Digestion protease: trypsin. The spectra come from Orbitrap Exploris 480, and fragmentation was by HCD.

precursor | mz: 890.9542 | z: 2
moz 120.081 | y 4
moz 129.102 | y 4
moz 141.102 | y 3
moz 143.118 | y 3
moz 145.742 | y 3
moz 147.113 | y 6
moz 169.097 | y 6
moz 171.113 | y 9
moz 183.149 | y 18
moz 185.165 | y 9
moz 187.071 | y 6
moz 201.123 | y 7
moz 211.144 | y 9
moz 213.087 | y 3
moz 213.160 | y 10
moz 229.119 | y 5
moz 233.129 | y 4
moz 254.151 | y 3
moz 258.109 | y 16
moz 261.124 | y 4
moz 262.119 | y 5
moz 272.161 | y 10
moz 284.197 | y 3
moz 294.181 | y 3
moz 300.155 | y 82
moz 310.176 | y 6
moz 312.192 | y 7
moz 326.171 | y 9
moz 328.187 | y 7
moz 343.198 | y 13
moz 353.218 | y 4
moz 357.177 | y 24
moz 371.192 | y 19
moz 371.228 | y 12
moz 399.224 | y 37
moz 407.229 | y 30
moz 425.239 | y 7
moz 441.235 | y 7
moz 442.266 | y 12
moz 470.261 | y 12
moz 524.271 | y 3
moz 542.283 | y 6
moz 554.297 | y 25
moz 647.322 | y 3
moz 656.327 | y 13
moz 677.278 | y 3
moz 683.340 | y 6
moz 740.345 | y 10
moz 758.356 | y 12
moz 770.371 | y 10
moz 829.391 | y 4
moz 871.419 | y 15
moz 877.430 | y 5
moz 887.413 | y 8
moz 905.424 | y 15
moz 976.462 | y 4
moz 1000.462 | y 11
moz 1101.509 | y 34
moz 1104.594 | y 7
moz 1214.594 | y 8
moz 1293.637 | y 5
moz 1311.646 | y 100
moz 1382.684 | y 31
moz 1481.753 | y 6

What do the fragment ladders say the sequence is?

Precursor record: m/z 890.9542 | charge 2+ | neutral mass 1779.894 Da.

y-ion series, C-terminus onward, starting at 19.018 (water plus a proton):
y1 147.113: +128.095 = K
y2 310.176: +163.063 = Y
y3 407.229: +97.053 = P
y4 554.297: +147.068 = F
y5 683.340: +129.043 = E
y6 770.371: +87.031 = S
y7 871.419: +101.048 = T
y8 1000.462: +129.043 = E
y9 1101.509: +101.047 = T
y10 1214.594: +113.085 = L/I
y11 1311.646: +97.052 = P
y12 1382.684: +71.038 = A
y13 1481.753: +99.069 = V
MH+ minus the last y ion: 299.15 = a gap that may be L/I + W (this step gives no order)

b ladder as read from the N-terminus, with a proton (1.007) as the base:
b? 187.071: +186.064 = a gap that may be W, or A + D, or E + G (this step gives no order)
b? 300.155: +113.084 = L/I
b? 399.224: +99.069 = V
b? 470.261: +71.037 = A

Result: (186.064 Da)LVAPLTETSEFPYK, incomplete where a mass is shown. Mass does not tell L from I, so L stands for either.

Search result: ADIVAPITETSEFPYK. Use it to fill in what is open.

AD accounts for the 186.064 gap (calc. 186.064).
The whole peptide comes to 1779.893 Da, against 1779.894 measured.

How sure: very high
Interpreted peaks: imm. F at 120.081, y1-H2O at 129.102, int. AP-CO at 141.102, int. VA-CO at 143.118, y1 at 147.113, int. AP at 169.097, int. VA at 171.113, int. PI-CO at 183.149, int. IV-CO at 185.165, b2 at 187.071, int. DI-CO at 201.123, int. PI at 211.144, int. IV at 213.160, int. DI at 229.119, int. PY-CO at 233.129, int. PY at 261.124, a3 at 272.161, int. IVA at 284.197, int. PIT-H2O at 294.181, b3 at 300.155, y2 at 310.176, int. PIT at 312.192, int. DIV at 328.187, a4 at 371.228, b4 at 399.224, y3 at 407.229, int. PITE at 441.235, a5 at 442.266, b5 at 470.261, int. PITET at 542.283, y4 at 554.297, y11-H2O 2+ at 647.322, y11 2+ at 656.327, y5 at 683.340, y6 at 770.371, y7 at 871.419, y8 at 1000.462, y9 at 1101.509, y10 at 1214.594, y11-H2O at 1293.637, y11 at 1311.646, y12 at 1382.684, y13 at 1481.753